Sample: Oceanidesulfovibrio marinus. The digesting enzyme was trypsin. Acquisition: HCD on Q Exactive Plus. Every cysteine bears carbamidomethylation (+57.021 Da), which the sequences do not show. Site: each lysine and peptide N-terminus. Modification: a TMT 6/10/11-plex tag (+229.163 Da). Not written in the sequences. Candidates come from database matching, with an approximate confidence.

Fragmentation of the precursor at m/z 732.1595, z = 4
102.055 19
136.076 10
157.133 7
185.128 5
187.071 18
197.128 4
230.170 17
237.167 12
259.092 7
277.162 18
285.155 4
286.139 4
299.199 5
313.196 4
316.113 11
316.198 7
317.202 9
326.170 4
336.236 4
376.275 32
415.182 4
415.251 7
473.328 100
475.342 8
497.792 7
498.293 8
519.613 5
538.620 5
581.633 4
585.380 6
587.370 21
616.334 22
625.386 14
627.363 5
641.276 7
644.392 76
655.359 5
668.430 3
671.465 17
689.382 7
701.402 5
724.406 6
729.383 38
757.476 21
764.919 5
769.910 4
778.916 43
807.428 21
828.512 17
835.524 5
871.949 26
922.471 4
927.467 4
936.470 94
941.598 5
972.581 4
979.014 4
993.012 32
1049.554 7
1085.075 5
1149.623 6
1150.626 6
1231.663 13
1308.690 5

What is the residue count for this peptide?
Residue count: 24.

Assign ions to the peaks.
473.328: y2 | 936.470: b16++ | 644.392: y4 | 778.916: b13++ | 729.383: b12++ | 993.012: b17++ | 376.275: y1 | 871.949: b15++ | 616.334: b10++ | 757.476: y5 | 587.370: y3 | 807.428: b14++ | 102.055: imm(E) | 187.071: int(GE) | 230.170: intact tag | 828.512: y6 | 625.386: b4 | 1231.663: b10 | 237.167: y2++ | 316.113: int(GEE) | 415.251: b2 | 1049.554: b18++ | 641.276: int(PEVGEE) | 157.133: int(LA-CO) | 259.092: int(EE) | 627.363: y4-NH3 | 1085.075: b19++ | 185.128: int(LA) | 835.524: b6 | 941.598: y7 | 415.182: int(EVGE) | 927.467: b16-H2O++ | 972.581: b7 | 285.155: int(IGN) | 769.910: b13-H2O++ | 326.170: int(PEV) | 286.139: int(EVG)

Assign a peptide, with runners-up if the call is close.
GQPLPLHSGDPEVGEEILAIGNPK
Estimated confidence: secure, 99%

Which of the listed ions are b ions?
b2, b4, b6, b7, b10, b12, b13, b14, b15, b16, b17, b18 and b19.